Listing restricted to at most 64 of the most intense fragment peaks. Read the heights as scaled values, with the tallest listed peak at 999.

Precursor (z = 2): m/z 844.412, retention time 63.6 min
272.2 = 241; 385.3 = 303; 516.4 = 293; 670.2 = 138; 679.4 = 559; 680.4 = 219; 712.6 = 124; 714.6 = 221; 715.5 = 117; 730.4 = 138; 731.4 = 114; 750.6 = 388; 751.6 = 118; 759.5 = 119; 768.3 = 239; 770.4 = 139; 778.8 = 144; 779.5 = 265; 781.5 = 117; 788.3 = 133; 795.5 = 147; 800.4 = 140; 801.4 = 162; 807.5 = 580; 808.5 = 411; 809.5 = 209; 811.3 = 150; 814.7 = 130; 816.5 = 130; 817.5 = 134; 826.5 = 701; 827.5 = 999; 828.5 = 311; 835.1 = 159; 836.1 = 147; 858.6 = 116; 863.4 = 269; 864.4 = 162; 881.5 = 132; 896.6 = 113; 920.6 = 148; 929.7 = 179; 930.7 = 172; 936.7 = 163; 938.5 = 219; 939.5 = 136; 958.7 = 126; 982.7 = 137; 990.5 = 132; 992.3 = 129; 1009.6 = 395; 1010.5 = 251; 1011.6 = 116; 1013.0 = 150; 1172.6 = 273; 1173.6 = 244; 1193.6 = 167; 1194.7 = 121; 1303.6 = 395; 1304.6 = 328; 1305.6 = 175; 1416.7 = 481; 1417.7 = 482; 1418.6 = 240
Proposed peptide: [Acetyl]-ASFFGDTLGAYMLPR
ID confidence: very high
Lower-ranked matches: none
Theoretical neutral mass: 1686.8076 Da
Backbone bonds with an ion: 8 of 14
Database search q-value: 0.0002
Protein match: Nucleoporin Nup133/Nup155-like N-terminal domain-containing protein (CHLRE_12g521750v5, A0A2K3D472)
Protein positions: 2-16
Species: Chlamydomonas reinhardtii
Order not shown by the fragments: A1-F4, G5-T7, P14-R15
Annotation:
272.2  y2 +PR
385.3  y3 +L
516.4  y4 +M
679.4  y5 +Y
750.6  y6 +A
807.5  y7 +G
920.6  y8 +L
1193.6  y11 +GDT
768.3  b7
881.5  b8 +L
938.5  b9 +G
1009.6  b10 +A
1172.6  b11 +Y
1303.6  b12 +M
1416.7  b13 +L
863.4  b8-H2O
680.4  y5 M+1
751.6  y6 M+1
864.4  b8-H2O M+1
939.5  b9 M+1
1010.5  b10 M+1
1173.6  b11 M+1
1194.7  y11 M+1
1304.6  b12 M+1
1417.7  b13 M+1

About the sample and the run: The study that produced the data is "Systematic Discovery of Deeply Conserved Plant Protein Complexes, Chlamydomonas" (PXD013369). The biological source of the sample is Chlamydomonas reinhardtii. Recorded for this sample: run type: fraction series; material: whole cells; fraction: 50. Enzyme used for proteolysis: trypsin. Fragmented using CID. The fragment scans are low resolution (about ±0.5 m/z).